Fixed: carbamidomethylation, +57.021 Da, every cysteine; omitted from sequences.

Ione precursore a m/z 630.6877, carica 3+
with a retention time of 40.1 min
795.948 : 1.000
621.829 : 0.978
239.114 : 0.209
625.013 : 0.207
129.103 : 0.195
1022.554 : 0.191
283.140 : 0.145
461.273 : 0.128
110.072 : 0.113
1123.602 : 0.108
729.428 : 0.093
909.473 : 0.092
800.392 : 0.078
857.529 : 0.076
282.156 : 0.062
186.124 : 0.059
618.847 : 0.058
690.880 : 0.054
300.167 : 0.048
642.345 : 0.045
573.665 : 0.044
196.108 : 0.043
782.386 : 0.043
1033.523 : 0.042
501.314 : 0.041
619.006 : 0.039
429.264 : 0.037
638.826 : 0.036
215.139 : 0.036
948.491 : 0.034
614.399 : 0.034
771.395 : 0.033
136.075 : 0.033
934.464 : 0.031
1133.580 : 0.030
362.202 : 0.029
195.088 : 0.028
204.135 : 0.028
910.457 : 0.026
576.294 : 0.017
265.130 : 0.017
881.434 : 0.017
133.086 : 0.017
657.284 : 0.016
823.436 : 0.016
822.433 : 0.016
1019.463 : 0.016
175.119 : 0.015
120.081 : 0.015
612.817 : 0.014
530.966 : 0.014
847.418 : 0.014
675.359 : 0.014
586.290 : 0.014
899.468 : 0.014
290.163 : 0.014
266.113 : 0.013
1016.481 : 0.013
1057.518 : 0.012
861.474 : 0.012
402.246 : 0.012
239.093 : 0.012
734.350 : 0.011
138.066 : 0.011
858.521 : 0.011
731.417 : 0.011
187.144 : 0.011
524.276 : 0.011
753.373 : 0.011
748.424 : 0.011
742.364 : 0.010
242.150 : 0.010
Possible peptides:
1) NGKPISSSYVKDLVVQR 0.99
Monoisotopic mass: 1889.0371 Da; Mass error: +2.2 ppm; Share of listed intensity explained: 41%; Cleavages seen: 11 of 16; Protein match: ATP-dependent 6-phosphofructokinase, liver type (PFKL, P17858); Position in protein: 270-286; Organism: Homo sapiens; Observed mass: 1889.041 Da
Peak identities: y1 175.119, y3 402.246, y4 501.314, y5 614.399, y6 729.428, y7 857.529, y7^2 429.264, y12^2 690.880, y14^2 795.948, y14^3 530.966, y15^3 573.665, b3 300.167, b8 771.395, b9 934.464, b10 1033.523, b12^2 638.826, b3-18 282.156, b3-17 283.140, b6-18^2 290.163, prec-17^3 625.013, Imm-Y 136.075

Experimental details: Material from Homo sapiens was analysed. The protease here was trypsin. The technique used to fragment the peptides was HCD.